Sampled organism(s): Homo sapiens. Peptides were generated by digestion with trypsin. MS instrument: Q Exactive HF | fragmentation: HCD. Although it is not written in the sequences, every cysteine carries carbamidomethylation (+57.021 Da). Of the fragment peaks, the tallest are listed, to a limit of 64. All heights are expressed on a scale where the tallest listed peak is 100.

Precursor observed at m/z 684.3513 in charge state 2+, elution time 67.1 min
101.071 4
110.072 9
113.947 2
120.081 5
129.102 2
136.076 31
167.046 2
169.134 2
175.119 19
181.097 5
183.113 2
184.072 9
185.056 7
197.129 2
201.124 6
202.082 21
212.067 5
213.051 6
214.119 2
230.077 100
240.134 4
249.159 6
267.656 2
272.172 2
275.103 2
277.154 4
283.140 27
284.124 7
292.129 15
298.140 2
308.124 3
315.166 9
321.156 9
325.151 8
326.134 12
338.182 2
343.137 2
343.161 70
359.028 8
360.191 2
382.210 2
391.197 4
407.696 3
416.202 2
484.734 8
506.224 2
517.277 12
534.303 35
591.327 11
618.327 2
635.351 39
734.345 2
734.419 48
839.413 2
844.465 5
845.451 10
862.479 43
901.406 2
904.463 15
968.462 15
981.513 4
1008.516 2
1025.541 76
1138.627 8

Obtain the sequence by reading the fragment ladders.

A precursor at m/z 684.3513 with charge 2+ means a neutral mass of 1366.688 Da.

y series, reading in from the C-terminus, initial value water plus a proton (19.018):
y1 175.119: +156.101 = R
y2 338.182: +163.063 = Y
y4 534.303: +196.121 = possibly P + V (order not shown)
y5 635.351: +101.048 = T
y6 734.419: +99.068 = V
y7 862.479: +128.060 = Q
y8 1025.541: +163.062 = Y
y9 1138.627: +113.086 = L/I
From: last y ion; to: whole peptide (MH+); difference: 229.07 = possibly D + N (order not shown)

b ladder (N-terminus first), start = proton (1.007):
b2 230.077: +229.070 = possibly D + N (order not shown)
b3 343.161: +113.084 = L/I
b4 506.224: +163.063 = Y

From these steps alone: (229.070 Da)LYQVT(196.121 Da)YR. I and L are not distinguished.

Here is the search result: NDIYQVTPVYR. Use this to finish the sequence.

ND weighs 229.070, for the gap of 229.070.
PV weighs 196.121, for the gap of 196.121.
The peptide's calculated mass is 1366.688 Da.

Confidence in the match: 0.99
Matched peaks:
101.071 imm. Q
136.076 imm. Y
169.134 int PV-CO
175.119 y1
183.113 int VT-H2O
197.129 int PV
201.124 int VT
202.082 a2
212.067 b2-H2O
213.051 b2-NH3
230.077 b2
249.159 int IY-CO
277.154 int IY
292.129 int YQ
315.166 a3
321.156 y2-NH3
325.151 b3-H2O
326.134 b3-NH3
338.182 y2
343.161 b3
360.191 int PVY
391.197 int YQV
506.224 b4
517.277 y4-NH3
534.303 y4
618.327 y5-NH3
635.351 y5
734.419 y6
844.465 y7-H2O
845.451 y7-NH3
862.479 y7
1008.516 y8-NH3
1025.541 y8
1138.627 y9